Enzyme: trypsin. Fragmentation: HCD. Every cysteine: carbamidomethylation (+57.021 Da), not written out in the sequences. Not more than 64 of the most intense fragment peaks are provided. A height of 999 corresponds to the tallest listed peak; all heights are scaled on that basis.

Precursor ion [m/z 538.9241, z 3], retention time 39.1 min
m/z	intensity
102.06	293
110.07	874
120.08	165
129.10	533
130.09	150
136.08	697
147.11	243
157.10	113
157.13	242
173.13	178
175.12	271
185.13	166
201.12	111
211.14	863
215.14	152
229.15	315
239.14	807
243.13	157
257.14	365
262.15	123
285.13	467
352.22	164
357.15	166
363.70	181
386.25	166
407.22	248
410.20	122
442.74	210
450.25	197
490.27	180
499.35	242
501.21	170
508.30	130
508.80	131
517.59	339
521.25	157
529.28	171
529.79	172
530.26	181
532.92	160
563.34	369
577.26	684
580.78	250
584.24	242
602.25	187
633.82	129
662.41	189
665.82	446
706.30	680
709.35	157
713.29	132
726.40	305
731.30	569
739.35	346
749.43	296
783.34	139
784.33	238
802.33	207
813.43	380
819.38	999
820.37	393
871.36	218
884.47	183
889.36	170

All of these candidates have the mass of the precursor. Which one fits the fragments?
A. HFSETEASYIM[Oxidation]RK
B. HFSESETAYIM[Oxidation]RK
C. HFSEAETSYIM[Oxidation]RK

Answer: A

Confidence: very strong, 99%
Marked peaks: imm H 110.07, imm Y 136.08, b6 731.30, y1-H2O 129.10, b2 285.13, y11++ 665.82, y6 813.43, y4 563.34, a2 257.14, y12++ 739.35, prec-CH4SO+++ 517.59, y5 726.40, y6-CH4SO 749.43, imm E 102.06, y6++ 407.22, y1 147.11, b5-H2O 584.24, b7-H2O 784.33, b8-H2O 871.36, y7++ 442.74, b7 802.33, y3 450.25, b5 602.25, y7 884.47, y5++ 363.70, b4 501.21, b8 889.36, b6-H2O++ 357.15, imm F 120.08, prec-H2O+++ 532.92, y1-NH3 130.09, b6-H2O 713.29, y11-CH4SO++ 633.82